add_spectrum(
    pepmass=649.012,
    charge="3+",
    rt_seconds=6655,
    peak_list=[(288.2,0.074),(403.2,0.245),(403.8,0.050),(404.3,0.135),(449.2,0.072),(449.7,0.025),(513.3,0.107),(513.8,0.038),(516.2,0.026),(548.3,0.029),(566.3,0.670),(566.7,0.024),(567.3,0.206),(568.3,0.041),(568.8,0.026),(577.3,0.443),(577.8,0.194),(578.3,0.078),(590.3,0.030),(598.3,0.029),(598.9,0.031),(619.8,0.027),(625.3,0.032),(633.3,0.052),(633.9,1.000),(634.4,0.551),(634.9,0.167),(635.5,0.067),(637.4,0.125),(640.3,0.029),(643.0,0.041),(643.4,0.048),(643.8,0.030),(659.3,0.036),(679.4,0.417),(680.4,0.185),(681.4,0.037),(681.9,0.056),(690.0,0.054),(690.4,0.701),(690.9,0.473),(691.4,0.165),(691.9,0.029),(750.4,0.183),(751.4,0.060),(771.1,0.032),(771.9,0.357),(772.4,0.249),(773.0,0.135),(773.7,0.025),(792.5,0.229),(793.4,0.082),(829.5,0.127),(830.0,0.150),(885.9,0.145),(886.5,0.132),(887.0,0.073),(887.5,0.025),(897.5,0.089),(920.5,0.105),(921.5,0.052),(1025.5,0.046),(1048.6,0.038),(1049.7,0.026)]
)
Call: [+304.2071]-VEGC[+57.0215]FQQLLYDIR - secure, 99%
Share of listed intensity explained: 58%; Cleavages seen: 10 of 12; Order taken from the database: V1-G3
Annotated peaks: 288.2 = y2, 403.2 = y3, 513.3 = b6++, 548.3 = y4-H2O, 566.3 = y4, 577.3 = b7++, 590.3 = b3, 598.3 = y9++, 633.9 = b8++, 679.4 = y5, 680.4 = y5 M+1, 690.4 = b9++, 750.4 = b4, 751.4 = b4 M+1, 772.4 = b10++, 792.5 = y6, 793.4 = y6 M+1, 829.5 = b11++, 885.9 = b12++, 897.5 = b5, 920.5 = y7, 921.5 = y7 M+1, 1025.5 = b6, 1048.6 = y8, 1049.7 = y8 M+1

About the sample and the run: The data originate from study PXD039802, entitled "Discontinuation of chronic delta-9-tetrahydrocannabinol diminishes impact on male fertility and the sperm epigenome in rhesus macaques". Sample from Macaca mulatta. Sample details: run type: fraction series; material: seminal fluid; mixed conditions: pre-THC, moderate THC, heavy THC and post-discontinuation samples plus pooled reference. Enzyme used for proteolysis: trypsin. Instrument for these spectra: Orbitrap Fusion. Fragments were measured at unit resolution, so match them within 0.5 m/z.